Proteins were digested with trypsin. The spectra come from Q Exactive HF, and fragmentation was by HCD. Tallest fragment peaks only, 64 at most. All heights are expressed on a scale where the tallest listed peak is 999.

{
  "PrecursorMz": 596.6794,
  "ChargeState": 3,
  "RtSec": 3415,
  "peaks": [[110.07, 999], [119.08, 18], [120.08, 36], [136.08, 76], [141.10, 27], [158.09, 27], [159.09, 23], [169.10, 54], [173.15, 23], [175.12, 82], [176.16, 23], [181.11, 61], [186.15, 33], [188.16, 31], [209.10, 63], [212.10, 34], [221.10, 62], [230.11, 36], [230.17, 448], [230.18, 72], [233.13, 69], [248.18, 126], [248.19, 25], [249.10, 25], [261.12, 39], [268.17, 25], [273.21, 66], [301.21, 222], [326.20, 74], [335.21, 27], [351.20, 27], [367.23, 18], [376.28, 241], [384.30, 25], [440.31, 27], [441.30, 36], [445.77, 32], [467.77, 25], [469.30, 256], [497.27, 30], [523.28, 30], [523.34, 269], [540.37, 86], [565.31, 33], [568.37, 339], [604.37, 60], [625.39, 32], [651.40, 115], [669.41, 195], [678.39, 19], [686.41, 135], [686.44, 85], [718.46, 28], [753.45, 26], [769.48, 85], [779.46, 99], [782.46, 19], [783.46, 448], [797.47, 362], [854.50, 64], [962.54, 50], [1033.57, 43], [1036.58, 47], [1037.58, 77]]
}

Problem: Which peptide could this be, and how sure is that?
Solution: {"[+229.1629]-APAVTQHAPYFK[+229.1629]": "confident"}

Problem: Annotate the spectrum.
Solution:
110.07,imm(H)
783.46,y4
230.17,intact tag
797.47,b6
568.37,b4
523.34,y2
469.30,b3
376.28,y1
301.21,b1
669.41,b5
686.41,y3
651.40,b5-H2O
779.46,b6-H2O
540.37,a4
769.48,a6
136.08,imm(Y)
233.13,int PY-CO
273.21,a1
854.50,y5
209.10,int HA
181.11,int HA-CO
169.10,int PA
261.12,int PY
230.11,int TQ
120.08,imm(F)
441.30,a3
212.10,int TQ-H2O
497.27,int PAVTQ
141.10,int PA-CO
268.17,int PAV
467.77,b7 2+

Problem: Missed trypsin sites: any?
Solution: Count: 0.

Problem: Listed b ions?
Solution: b1, b3, b4, b5, b6 and b7.

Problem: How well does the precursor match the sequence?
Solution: The computed m/z is 596.6785; the error is therefore +1.6 ppm.